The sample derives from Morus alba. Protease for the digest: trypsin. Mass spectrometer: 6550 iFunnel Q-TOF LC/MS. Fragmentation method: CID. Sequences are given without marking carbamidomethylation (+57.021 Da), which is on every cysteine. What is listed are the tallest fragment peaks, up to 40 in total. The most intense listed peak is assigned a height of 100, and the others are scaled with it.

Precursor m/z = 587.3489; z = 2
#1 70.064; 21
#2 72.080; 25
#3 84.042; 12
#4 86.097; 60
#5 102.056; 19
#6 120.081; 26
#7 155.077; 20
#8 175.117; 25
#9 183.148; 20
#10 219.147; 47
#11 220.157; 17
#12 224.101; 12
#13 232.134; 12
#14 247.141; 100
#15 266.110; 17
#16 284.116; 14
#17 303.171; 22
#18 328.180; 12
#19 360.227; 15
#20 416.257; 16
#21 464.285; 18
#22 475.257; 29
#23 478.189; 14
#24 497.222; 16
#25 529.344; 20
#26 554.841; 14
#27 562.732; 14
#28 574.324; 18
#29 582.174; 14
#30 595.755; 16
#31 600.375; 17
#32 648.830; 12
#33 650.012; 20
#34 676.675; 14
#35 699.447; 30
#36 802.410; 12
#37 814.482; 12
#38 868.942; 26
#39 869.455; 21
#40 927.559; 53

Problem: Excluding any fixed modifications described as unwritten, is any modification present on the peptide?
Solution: No modifications to list.

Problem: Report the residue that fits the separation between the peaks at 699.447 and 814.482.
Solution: The residue matching the gap of 115.035 is aspartate (D), residue mass 115.027.

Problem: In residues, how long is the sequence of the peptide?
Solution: 10 residues long.

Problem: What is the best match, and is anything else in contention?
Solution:
1. FVLDVALLQR (prob. 90%)

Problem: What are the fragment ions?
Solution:
ion	m/z
Imm-V	72.080
Imm-L/I	86.097
Imm-F	120.081
y1	175.117
a2	219.147
b2	247.141
b3	360.227
y3	416.257
y8++	464.285
b4	475.257
y4	529.344
b5	574.324
y5	600.375
y6	699.447
y7	814.482
y8	927.559